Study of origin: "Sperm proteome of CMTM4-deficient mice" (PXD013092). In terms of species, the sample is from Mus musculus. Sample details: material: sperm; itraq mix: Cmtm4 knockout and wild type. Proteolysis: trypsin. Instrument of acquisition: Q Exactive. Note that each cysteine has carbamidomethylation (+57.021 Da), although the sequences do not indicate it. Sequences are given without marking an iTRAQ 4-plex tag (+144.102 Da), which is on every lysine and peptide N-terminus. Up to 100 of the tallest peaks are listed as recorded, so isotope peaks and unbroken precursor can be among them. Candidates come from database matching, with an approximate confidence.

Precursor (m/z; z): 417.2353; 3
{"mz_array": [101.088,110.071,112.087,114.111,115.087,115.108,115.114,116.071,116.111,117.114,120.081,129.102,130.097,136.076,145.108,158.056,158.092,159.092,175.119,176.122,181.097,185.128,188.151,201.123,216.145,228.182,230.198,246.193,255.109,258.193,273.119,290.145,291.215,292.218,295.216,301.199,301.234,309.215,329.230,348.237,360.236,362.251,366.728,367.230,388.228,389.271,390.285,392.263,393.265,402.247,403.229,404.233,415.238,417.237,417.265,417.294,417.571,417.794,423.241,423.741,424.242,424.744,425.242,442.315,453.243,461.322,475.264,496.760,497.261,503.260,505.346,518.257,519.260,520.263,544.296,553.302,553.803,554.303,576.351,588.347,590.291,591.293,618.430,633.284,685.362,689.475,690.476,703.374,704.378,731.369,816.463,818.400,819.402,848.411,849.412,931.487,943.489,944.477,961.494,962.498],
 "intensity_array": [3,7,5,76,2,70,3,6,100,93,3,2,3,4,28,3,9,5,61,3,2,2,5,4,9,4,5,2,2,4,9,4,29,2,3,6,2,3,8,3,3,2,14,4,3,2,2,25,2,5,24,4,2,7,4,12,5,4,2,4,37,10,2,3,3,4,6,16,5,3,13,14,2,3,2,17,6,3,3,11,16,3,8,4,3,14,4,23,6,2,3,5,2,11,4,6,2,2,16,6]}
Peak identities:
* 175.12 = y1+
* 290.15 = y2+
* 403.23 = y3+
* 518.26 = y4+
* 633.28 = y5+
* 453.24 = y6++
* 496.76 = y7++
* 258.19 = b1+
* 309.22 = b3++
* 366.73 = b4++
* 424.24 = b5++
* 158.09 = y1-NH3+
* 273.12 = y2-NH3+
* 415.24 = b5-H2O++
* 230.20 = a1+
* 417.24 = prec+++
* 475.26 = int. SKD
* 503.26 = int. KDD
* 590.29 = int. SKDD
* 112.09 = Imm-R-NH3
* 145.11 = whole tag
* 114.11 = reporter ion
* 115.11 = reporter ion
* 115.11 = reporter ion
* 116.11 = reporter ion
* 117.11 = reporter ion
* 176.12 = y1+ isotope
* 367.23 = b4++ isotope
* 404.23 = y3+ isotope
* 417.57 = prec+++ isotope
* 424.74 = b5++ isotope
* 425.24 = b5++ 2nd isotope
* 497.26 = y7++ isotope
* 519.26 = y4+ isotope
* 591.29 = int. SKDD isotope
Shortlist:
1. LSKDDIDR (prob. 99%)
Molecular formula: C47[13C]6H92N14[15N]2O18 | Cleavages seen: 7 of 7 | Neutral mass: 1248.684 Da